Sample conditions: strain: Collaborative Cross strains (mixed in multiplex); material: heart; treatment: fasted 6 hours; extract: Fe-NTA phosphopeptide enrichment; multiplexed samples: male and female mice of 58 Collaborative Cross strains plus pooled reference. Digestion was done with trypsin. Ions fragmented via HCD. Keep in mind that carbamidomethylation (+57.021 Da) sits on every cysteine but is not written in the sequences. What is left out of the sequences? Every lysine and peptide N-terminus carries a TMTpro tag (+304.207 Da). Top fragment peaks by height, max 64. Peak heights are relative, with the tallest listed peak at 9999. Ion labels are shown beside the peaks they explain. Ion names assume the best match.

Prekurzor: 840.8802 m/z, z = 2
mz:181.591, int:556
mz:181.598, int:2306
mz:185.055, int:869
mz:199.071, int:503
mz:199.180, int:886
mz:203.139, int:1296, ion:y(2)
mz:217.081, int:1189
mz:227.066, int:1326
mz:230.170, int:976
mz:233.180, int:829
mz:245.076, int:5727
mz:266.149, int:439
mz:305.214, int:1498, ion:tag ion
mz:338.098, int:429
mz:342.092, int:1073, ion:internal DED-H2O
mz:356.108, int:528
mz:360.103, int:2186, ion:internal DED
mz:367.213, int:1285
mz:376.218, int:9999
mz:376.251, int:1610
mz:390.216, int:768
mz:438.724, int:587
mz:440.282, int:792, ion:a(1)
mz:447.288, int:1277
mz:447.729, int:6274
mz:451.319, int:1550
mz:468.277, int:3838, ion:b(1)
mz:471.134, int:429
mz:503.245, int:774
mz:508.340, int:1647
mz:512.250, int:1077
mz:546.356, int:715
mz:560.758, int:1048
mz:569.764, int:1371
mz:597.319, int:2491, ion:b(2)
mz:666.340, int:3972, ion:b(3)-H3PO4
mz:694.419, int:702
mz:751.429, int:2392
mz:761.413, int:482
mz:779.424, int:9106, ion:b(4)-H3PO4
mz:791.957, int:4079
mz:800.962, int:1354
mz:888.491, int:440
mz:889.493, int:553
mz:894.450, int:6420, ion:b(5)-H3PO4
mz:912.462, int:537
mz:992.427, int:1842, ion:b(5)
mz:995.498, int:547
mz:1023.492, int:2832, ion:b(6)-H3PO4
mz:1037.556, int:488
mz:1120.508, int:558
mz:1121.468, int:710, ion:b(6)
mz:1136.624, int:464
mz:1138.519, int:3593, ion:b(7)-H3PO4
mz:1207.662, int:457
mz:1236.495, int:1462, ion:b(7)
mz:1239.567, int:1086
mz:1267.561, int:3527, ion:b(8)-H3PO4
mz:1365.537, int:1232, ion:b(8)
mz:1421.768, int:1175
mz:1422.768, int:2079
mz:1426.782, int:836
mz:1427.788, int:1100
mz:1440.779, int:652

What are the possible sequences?
YES[Phospho]IDEDELLA [confident]

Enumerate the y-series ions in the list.
y2.

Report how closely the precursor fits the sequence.
Theory gives m/z 840.8825; the error is then -2.7 ppm.

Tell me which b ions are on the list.
b1, b2, b5, b6, b7 and b8.

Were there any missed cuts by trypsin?
No site was missed.